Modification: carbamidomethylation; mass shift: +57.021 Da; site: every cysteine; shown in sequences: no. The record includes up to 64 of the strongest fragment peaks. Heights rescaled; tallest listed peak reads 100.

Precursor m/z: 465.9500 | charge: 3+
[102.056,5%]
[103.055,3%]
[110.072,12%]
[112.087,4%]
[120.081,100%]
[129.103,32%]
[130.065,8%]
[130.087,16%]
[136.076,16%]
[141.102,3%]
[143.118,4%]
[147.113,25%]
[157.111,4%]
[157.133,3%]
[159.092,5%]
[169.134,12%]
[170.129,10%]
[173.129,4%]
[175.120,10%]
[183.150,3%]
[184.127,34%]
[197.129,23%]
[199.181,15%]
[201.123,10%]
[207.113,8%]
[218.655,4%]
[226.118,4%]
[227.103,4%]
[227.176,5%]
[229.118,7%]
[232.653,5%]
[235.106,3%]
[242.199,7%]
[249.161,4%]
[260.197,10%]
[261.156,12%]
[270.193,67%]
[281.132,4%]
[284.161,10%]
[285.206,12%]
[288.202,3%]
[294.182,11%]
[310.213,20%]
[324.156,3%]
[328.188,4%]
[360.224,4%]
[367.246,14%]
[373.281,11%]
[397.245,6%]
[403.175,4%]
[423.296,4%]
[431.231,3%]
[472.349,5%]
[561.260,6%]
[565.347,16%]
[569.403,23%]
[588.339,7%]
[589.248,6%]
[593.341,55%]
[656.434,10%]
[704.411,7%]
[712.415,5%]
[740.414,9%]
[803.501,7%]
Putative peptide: RLPPEFSPVIIK, probability 0.99
Formula: C67H110N16O16
Error: -0.3 ppm
Share of listed intensity explained: 78%
From protein: Constitutive coactivator of PPAR-gamma-like protein 1 (FAM120A, Q9NZB2)
Organism: Homo sapiens
Observed mass: 1394.828 Da
Residues whose order the peaks leave open: R1-L2
Assigned peaks: imm. E (102.056), imm. R-NH3 (112.087), imm. F (120.081), y1-H2O (129.103), y1-NH3 (130.087), y1 (147.113), internal PV-CO (169.134), b3-H2O++ (175.120), b3++ (184.127), internal PV (197.129), internal II-CO (199.181), internal FS-CO (207.113), internal PE (227.103), internal II (227.176), b4++ (232.653), internal FS (235.106), a2 (242.199), y2 (260.197), b2 (270.193), internal SPV (284.161), y5++ (285.206), internal PVI (310.213), internal PPE (324.156), b3 (367.246), y3 (373.281), internal SPVI (397.245), internal PVII (423.296), internal FSPV (431.231), y4 (472.349), a5 (565.347), y5 (569.403), b5 (593.341), y6 (656.434), a6 (712.415), b6 (740.414), y7 (803.501)

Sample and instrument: Sample from Homo sapiens. Recorded for this sample: material: liver tissue; method: LC-MS/MS, Q Exactive HF. Fragmentation: HCD.